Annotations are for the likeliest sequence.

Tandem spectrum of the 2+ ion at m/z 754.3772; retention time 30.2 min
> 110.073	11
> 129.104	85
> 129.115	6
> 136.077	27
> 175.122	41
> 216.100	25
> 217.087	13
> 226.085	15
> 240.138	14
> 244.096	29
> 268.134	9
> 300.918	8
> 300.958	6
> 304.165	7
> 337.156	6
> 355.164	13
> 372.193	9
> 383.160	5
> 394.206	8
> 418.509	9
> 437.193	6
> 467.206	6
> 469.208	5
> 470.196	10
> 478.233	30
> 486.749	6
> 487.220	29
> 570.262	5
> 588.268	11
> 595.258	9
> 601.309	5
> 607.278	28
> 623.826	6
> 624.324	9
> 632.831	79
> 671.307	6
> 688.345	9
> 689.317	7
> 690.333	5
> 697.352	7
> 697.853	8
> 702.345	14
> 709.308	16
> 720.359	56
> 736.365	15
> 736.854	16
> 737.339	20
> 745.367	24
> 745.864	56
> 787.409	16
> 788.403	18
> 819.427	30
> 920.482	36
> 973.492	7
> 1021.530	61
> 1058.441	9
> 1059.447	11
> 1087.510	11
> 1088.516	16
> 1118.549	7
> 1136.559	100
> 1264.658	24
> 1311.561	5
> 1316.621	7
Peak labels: 175.12 y1, 478.23 y4, 607.28 y5, 720.36 y6, 819.43 y7, 920.48 y8, 1021.53 y9, 1136.56 y10, 1264.66 y11, 632.83 y11 2+, 697.35 y12 2+, 244.10 b2, 372.19 b3, 487.22 b4, 588.27 b5, 689.32 b6, 702.35 y6-H2O, 1118.55 y10-H2O, 623.83 y11-H2O 2+, 624.32 y11-NH3 2+, 688.35 y12-H2O 2+, 226.09 b2-H2O, 355.16 b3-NH3, 469.21 b4-H2O, 470.20 b4-NH3, 570.26 b5-H2O, 671.31 b6-H2O, 216.10 a2, 745.37 precursor-H2O 2+, 745.86 precursor-NH3 2+, 129.12 imm. R, 697.85 y12 2+ M+1
Best match: NEKDTTVLESTDR
Confidence: 0.99
Molecular formula: C60H102N18O27; Precursor error: +15.7 ppm; Bond coverage: 10 of 12; Residues the ladder does not order: S10-D12

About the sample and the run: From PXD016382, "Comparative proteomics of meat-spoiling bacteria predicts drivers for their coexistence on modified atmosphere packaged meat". Recorded for this sample: material: bacterial cells; medium: meat simulation medium; time: exponential growth phase. The digest was prepared with trypsin. Mass spectrometer: Q Exactive HF-X. Fragmentation method: HCD.